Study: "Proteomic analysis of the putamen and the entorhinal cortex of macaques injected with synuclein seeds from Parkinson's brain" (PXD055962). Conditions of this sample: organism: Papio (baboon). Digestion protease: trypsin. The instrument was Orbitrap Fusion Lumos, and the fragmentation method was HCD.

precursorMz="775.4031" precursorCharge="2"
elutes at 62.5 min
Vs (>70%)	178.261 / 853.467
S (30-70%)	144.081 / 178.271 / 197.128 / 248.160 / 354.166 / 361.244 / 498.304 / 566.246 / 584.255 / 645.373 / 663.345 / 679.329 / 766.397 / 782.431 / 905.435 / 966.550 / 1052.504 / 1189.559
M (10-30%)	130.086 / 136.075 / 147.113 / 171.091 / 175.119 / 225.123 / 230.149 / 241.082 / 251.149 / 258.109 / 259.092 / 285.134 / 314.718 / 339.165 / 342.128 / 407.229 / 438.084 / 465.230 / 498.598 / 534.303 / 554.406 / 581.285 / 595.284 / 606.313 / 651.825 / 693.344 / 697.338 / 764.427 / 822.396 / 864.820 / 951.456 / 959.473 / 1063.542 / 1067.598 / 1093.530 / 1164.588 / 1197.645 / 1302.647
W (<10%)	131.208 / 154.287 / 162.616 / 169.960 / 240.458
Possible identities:
#1 [-17.0265]-QIEETLAHFHLTK [99%]
PTMs: cyclisation to pyroglutamate on the N-terminus | Elemental formula: C71H108N18O21 | Explained intensity: 64% | Protein match: hexokinase (HK1, A0A8I5P3E1) | Position in protein: 473-485 | Precursor neutral mass: 1548.792 Da | Order not fixed by the main ion series: Q1-I2
Fragment matches:
m/z 147.113: y1
m/z 248.160: y2
m/z 361.244: y3
m/z 498.304: y4
m/z 645.373: y5
m/z 782.431: y6
m/z 853.467: y7
m/z 966.550: y8
m/z 1067.598: y9
m/z 534.303: y9++
m/z 663.345: y11++
m/z 225.123: b2
m/z 354.166: b3
m/z 584.255: b5
m/z 697.338: b6
m/z 905.435: b8
m/z 1052.504: b9
m/z 1189.559: b10
m/z 595.284: b10++
m/z 1302.647: b11
m/z 651.825: b11++
m/z 130.086: y1-NH3
m/z 230.149: y2-H2O
m/z 764.427: y6-H2O
m/z 566.246: b5-H2O
m/z 679.329: b6-H2O
m/z 693.344: b12-H2O++
m/z 197.128: a2
m/z 766.397: prec-H2O++
m/z 241.082: EE-H2O internal
m/z 251.149: HL internal
m/z 259.092: EE internal
m/z 285.134: HF internal